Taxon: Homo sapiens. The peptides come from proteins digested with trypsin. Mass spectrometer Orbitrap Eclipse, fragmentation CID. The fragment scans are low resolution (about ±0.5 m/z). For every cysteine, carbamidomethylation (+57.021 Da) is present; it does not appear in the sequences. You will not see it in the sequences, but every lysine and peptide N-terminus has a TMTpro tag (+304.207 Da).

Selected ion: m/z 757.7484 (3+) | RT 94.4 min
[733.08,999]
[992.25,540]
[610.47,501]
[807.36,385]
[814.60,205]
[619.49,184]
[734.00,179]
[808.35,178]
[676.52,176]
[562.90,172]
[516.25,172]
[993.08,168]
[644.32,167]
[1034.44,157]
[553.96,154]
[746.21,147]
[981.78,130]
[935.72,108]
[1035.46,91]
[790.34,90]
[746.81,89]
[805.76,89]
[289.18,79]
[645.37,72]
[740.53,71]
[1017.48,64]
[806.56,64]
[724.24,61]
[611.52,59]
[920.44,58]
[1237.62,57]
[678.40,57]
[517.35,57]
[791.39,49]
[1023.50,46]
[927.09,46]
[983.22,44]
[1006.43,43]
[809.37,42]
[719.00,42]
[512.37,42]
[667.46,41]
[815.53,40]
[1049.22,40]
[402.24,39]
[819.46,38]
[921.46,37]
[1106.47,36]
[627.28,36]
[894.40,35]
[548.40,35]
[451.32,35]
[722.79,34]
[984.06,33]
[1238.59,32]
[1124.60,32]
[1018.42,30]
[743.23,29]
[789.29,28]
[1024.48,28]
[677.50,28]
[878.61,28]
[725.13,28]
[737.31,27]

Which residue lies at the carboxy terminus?
R (arginine).

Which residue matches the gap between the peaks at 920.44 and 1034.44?
The peaks are 114.00 apart, matching asparagine (N) with residue mass 114.04.

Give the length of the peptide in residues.
Residues: 16.

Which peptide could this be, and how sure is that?
1. FLLSEETLNIYQNLNR [0.99]

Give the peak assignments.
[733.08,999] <b10++>
[992.25,540] <b14++>
[610.47,501] <b8-H2O++>
[807.36,385] <y6>
[814.60,205] <b11++>
[619.49,184] <b8++>
[734.00,179] <unknown>
[808.35,178] <y6 isotope>
[676.52,176] <b9++>
[562.90,172] <b7++>
[516.25,172] <y4>
[993.08,168] <unknown>
[644.32,167] <y5>
[1034.44,157] <y8>
[553.96,154] <unknown>
[746.21,147] <unknown>
[981.78,130] <unknown>
[935.72,108] <b13++>
[1035.46,91] <y8 isotope>
[790.34,90] <y6-NH3>
[746.81,89] <unknown>
[805.76,89] <unknown>
[289.18,79] <y2>
[645.37,72] <y5 isotope>
[740.53,71] <unknown>
[1017.48,64] <y8-NH3>
[806.56,64] <unknown>
[724.24,61] <unknown>
[611.52,59] <unknown>
[920.44,58] <y7>
[1237.62,57] <b8>
[678.40,57] <b3>
[517.35,57] <y4 isotope>
[791.39,49] <y6-NH3 isotope>
[1023.50,46] <b6>
[927.09,46] <unknown>
[983.22,44] <unknown>
[1006.43,43] <unknown>
[809.37,42] <unknown>
[719.00,42] <unknown>
[512.37,42] <unknown>
[667.46,41] <unknown>
[815.53,40] <unknown>
[1049.22,40] <b15++>
[402.24,39] <y3>
[819.46,38] <unknown>
[921.46,37] <y7 isotope>
[1106.47,36] <unknown>
[627.28,36] <y5-NH3>
[894.40,35] <b5>
[548.40,35] <unknown>
[451.32,35] <unknown>
[722.79,34] <unknown>
[984.06,33] <unknown>
[1238.59,32] <b8 isotope>
[1124.60,32] <b7>
[1018.42,30] <y8-NH3 isotope>
[743.23,29] <unknown>
[789.29,28] <unknown>
[1024.48,28] <b6 isotope>
[677.50,28] <unknown>
[878.61,28] <b12++>
[725.13,28] <unknown>
[737.31,27] <unknown>

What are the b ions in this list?
b3, b5, b6, b7, b8, b9, b10, b11, b12, b13, b14 and b15.